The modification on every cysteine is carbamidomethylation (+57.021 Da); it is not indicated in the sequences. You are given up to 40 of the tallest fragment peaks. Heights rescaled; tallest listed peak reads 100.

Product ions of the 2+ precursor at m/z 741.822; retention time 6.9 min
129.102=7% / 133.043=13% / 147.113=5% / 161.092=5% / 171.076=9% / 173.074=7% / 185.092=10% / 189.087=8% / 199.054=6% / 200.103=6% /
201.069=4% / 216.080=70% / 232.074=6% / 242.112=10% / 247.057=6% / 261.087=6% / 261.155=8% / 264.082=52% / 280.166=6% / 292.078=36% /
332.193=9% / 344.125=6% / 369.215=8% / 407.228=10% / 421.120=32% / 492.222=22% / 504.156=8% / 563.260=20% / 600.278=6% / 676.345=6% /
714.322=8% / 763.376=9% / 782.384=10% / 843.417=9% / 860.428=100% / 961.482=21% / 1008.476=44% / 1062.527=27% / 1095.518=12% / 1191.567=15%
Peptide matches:
#1 CMETTPSLACANK | 99%
Modified residues: only the fixed ones | Formula: C58H99N17O22S3 | Explained intensity: 63% | Bond coverage: 11 of 12 | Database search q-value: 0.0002 | Measured neutral mass: 1481.629 Da | Order taken from the database: C1-M2
Peak annotations: 129.102 y1-18, 133.043 a1, 147.113 y1, 185.092 internal-PS, 232.074 internal-AC, 261.155 y2, 264.082 a2, 292.078 b2, 332.193 y3, 369.215 internal-PSLA, 421.120 b3, 492.222 y4, 504.156 b4-18, 563.260 y5, 600.278 internal-PSLACA, 676.345 y6, 763.376 y7, 860.428 y8, 961.482 y9, 1062.527 y10, 1191.567 y11

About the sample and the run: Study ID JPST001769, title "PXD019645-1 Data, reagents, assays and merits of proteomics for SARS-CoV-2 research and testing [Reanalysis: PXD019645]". Proteins were proteolysed with trypsin. Spectra from Orbitrap Fusion Lumos.